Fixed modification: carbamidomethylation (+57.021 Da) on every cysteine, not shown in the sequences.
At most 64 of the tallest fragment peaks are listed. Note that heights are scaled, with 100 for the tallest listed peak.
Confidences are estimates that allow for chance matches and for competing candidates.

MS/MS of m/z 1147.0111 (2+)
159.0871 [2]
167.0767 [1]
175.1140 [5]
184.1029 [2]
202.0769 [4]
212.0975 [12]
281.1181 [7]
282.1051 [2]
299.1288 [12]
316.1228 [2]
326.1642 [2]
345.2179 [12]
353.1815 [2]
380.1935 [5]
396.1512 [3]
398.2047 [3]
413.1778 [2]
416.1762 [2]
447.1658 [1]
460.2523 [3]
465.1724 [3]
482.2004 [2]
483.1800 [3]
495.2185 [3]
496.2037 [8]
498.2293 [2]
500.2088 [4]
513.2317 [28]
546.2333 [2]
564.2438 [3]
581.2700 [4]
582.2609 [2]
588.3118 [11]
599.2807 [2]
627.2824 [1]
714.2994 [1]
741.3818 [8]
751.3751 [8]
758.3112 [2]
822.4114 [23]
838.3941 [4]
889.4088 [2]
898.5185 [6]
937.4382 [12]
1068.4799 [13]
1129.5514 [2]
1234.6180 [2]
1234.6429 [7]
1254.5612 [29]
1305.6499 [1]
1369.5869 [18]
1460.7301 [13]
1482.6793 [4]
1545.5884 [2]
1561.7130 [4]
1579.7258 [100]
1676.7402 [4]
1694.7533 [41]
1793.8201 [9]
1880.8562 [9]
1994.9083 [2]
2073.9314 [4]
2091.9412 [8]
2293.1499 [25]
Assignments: y4 (460.2523) | y6 +GA (588.3118) | y7 +Y (751.3751) | y8 +A (822.4114) | y9 +D (937.4382) | y10 +M (1068.4799) | y11 +W (1254.5612) | y12 +D (1369.5869) | y13 +L (1482.6793) | y14 +P (1579.7258) | y15 +D (1694.7533) | y16 +V (1793.8201) | y17 +S (1880.8562) | y18 +N (1994.9083) | y19 +P (2091.9412) | b4 (413.1778) | b5 +S (500.2088) | b6 +V (599.2807) | y14-H2O (1561.7130) | y15-H2O (1676.7402) | y19-H2O (2073.9314) | b4-NH3 (396.1512) | b5-H2O (482.2004) | b5-NH3 (483.1800) | b6-H2O (581.2700) | internal-PNSV (398.2047) | internal-NSVD (416.1762) | internal-PNSVD (513.2317)
Peptide call: SNPNSVDPLDWMDAYGADAVR - confident
Theoretical neutral mass: 2292.0117 Da
Intensity explained: 67%
Cleavages seen: 15 of 20
Protein: Valine--tRNA ligase (valS, A0ABY3Z8G7)
Species: Streptomyces rimosus
Order taken from the database: S1-N2, G16-A17, D18-R21

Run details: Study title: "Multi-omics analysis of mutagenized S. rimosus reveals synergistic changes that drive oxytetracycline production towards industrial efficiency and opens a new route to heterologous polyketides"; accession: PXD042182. organism=Streptomyces rimosus subsp. rimosus. Sample details: material: cells. Peptides were produced with trypsin as the protease. Run on Q Exactive HF. Fragment peaks have been charge-reduced to 1+ wherever their charge could be determined.